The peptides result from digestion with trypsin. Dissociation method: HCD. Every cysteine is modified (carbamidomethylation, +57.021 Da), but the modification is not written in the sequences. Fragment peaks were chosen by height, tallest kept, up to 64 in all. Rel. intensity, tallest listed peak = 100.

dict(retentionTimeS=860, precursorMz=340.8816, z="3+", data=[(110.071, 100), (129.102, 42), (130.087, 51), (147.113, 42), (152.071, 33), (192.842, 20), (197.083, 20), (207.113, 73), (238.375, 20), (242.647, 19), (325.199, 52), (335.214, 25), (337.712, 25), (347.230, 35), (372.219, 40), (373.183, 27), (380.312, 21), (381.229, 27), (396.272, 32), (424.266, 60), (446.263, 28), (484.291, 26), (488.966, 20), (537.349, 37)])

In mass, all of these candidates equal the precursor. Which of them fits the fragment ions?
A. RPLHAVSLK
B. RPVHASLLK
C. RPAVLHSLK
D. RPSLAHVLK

C, sequence RPAVLHSLK. Per candidate, the matched b and y ions number 4 for A, 2 for B, 9 for C and 2 for D.

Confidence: 99%
Peak labels:
Imm-H	110.071
y1-H2O	129.102
y1-NH3	130.087
y1	147.113
y4^2	242.647
b3	325.199
b6^2	337.712
y3	347.230
b7-H2O^2	372.219
b7^2	381.229
a4	396.272
b4	424.266
y4	484.291
b5	537.349